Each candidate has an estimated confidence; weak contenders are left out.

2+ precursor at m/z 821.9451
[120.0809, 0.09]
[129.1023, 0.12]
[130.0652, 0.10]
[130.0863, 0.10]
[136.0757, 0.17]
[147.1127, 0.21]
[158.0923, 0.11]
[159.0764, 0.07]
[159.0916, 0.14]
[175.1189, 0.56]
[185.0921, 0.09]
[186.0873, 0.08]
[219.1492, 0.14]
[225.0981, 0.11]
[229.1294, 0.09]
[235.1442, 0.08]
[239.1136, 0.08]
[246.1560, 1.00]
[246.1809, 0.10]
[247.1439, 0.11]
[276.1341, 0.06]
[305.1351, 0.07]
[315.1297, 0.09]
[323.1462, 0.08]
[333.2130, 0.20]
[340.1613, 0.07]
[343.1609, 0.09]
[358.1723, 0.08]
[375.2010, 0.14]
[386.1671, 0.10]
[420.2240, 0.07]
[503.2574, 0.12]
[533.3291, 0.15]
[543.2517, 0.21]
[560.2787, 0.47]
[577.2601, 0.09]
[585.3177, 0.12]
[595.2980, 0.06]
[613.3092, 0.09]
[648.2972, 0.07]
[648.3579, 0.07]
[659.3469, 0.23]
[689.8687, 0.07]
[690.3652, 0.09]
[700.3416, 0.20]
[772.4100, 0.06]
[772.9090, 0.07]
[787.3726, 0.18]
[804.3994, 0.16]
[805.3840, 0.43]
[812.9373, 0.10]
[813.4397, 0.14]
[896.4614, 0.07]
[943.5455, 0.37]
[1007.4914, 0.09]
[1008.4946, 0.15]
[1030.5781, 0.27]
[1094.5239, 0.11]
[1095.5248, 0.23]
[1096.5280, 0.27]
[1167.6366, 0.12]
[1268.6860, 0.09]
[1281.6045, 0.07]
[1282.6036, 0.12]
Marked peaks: none
Possible peptides: no reliable match
Measured neutral mass: 1641.876 Da

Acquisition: Enzymatic digestion was performed using trypsin. Fragmentation was carried out by HCD, with Q Exactive HF as the instrument.